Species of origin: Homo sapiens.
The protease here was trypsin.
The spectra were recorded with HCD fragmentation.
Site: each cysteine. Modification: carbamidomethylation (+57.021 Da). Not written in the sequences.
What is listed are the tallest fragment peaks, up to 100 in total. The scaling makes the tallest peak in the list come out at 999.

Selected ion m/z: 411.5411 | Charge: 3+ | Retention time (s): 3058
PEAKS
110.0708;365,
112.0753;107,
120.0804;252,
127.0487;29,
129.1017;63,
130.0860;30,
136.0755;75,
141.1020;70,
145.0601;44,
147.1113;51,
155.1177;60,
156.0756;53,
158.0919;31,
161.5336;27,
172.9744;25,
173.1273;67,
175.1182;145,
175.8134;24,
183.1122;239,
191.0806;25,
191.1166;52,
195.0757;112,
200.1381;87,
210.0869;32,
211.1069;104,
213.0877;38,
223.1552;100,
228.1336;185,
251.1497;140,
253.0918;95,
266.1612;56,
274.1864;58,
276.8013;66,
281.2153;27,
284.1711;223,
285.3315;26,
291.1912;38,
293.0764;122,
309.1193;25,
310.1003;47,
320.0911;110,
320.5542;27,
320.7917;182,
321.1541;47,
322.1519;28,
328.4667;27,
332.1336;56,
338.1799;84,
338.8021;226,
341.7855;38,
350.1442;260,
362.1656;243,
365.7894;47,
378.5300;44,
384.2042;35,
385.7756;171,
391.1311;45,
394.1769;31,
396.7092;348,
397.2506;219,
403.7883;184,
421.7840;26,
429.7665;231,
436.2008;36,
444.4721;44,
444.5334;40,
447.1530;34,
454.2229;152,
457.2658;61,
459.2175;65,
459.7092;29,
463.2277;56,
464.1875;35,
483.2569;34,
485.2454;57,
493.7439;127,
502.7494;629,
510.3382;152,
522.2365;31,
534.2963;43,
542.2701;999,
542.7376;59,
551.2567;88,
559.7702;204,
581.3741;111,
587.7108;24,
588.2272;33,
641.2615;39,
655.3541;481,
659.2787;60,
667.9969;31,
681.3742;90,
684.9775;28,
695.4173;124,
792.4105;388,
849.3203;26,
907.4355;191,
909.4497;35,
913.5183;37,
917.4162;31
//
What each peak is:
110.0708	imm(H)
120.0804	imm(F)
136.0755	imm(Y)
158.0919	y1-NH3
175.1182	y1
200.1381	a2
211.1069	b2-NH3
213.0877	PD internal
223.1552	HI-CO internal
228.1336	b2
251.1497	HI internal
253.0918	DH internal
321.1541	y2-NH3
338.1799	y2
350.1442	PDH internal
396.7092	y6++
454.2229	y7++
463.2277	PDHI internal
464.1875	NPDH internal
485.2454	y3
493.7439	y8-H2O++
502.7494	y8++
542.2701	y4
551.2567	y9-NH3++
559.7702	y9++
655.3541	y5
792.4105	y6
907.4355	y7
Top hit: INPDHIGFYR at M+1, probability 90%
Bond coverage: 9 of 9 | Protein match: Glutamyl aminopeptidase (ENPEP, Q07075) | Protein's organism: Homo sapiens | Observed mass: 1231.601 Da (M+1 peak)
Probable second peptide in the scan: DGM(ox)AFNALIHK [z=3] - y1 147.1113, y2 284.1711, b3 320.0911, y4 510.3382, y5 581.3741, y6 695.4173, y8 913.5183